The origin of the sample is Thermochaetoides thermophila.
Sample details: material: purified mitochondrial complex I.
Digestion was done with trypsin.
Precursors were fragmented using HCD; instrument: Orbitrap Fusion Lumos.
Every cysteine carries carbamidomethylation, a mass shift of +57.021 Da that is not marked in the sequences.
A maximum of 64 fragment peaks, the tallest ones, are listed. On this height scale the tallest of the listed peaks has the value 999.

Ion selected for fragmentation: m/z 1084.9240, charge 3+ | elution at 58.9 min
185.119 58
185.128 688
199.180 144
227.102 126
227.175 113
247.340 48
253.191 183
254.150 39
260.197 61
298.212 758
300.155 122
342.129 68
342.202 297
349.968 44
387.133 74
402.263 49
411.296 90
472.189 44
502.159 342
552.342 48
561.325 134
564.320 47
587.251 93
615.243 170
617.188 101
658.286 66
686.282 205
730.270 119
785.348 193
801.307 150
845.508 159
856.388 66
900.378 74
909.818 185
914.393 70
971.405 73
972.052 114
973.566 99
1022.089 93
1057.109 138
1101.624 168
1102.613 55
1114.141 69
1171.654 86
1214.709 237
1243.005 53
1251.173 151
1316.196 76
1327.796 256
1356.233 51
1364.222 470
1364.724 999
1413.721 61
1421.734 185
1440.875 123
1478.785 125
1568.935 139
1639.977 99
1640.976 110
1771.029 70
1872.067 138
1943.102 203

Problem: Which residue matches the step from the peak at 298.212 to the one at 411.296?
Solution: The spacing of 113.084 matches leucine or isoleucine (L/I), whose residue mass is 113.084.

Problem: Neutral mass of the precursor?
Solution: By the relation M = (m/z − 1.00728) × 3, M is 3251.750 Da.

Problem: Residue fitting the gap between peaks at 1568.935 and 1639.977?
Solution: A gap of 71.042 fits alanine (A), residue mass 71.037.

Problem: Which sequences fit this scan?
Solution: ALIIDPECDIAVATMAQLLLQQGKVTEALK
Probability: 0.99

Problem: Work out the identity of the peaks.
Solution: 185.13 b2, 199.18 LI-CO internal, 227.10 PE internal, 227.18 LI internal, 260.20 y2, 298.21 b3, 300.16 DIA internal, 342.13 DPE internal, 342.20 IID internal, 387.13 PEC internal, 411.30 b4, 502.16 DPEC internal, 561.33 y5, 615.24 PECDI internal, 686.28 PECDIA internal, 845.51 y8, 972.05 y18^2, 973.57 y9, 1057.11 y20^2, 1101.62 y10, 1214.71 y11, 1251.17 y23^2, 1327.80 y12, 1364.22 y25^2, 1364.72 y25^2 M+1, 1421.73 y26^2, 1440.88 y13, 1568.94 y14, 1639.98 y15, 1640.98 y15 M+1, 1872.07 y17, 1943.10 y18

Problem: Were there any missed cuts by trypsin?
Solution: The number of missed sites is 1: after K24.